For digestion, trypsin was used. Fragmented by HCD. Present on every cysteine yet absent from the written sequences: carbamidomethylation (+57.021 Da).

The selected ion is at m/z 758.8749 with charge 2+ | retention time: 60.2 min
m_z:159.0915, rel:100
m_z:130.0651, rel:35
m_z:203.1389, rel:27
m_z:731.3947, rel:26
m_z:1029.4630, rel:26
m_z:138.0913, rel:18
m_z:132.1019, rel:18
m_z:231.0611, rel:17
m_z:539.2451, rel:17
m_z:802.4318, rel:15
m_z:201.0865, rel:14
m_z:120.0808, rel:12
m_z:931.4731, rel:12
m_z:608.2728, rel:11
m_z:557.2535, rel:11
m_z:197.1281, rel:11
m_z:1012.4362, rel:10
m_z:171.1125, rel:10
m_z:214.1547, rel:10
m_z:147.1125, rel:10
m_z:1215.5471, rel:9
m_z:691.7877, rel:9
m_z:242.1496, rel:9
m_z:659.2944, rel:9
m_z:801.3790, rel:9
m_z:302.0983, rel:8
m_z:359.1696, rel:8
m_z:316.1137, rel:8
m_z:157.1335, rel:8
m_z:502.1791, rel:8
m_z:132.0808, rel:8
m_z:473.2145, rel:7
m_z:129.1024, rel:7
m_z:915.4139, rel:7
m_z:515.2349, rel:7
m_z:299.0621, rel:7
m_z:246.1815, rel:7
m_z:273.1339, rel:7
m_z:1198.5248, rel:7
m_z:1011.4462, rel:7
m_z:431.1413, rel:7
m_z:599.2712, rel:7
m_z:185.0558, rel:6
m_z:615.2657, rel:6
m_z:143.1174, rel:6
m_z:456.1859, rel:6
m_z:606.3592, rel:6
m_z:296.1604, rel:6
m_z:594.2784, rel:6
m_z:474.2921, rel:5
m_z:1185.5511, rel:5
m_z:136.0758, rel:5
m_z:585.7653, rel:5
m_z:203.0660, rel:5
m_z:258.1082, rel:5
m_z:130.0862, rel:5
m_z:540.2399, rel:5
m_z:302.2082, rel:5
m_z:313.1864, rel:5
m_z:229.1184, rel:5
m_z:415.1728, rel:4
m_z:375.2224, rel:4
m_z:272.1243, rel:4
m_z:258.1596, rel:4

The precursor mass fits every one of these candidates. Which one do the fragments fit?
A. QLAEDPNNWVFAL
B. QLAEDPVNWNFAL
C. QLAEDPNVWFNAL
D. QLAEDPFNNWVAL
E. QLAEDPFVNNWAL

It is D, QLAEDPFNNWVAL. Matched ions (b and y): 5 for A, 5 for B, 5 for C, 10 for D and 6 for E.

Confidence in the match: 99%
Peak annotations: 132.10 (y1), 203.14 (y2), 302.21 (y3), 242.15 (b2), 313.19 (b3), 557.25 (b5), 801.38 (b7), 915.41 (b8), 1029.46 (b9), 1215.55 (b10), 296.16 (b3-NH3), 539.25 (b5-H2O), 1011.45 (b9-H2O), 1012.44 (b9-NH3), 1198.52 (b10-NH3), 214.15 (a2), 143.12 (internal-VA-CO), 171.11 (internal-VA), 201.09 (internal-AE), 316.11 (internal-AED), 359.17 (internal-PFN), 415.17 (internal-NNW), 473.21 (internal-PFNN), 659.29 (internal-PFNNW), 120.08 (F immonium), 159.09 (W immonium)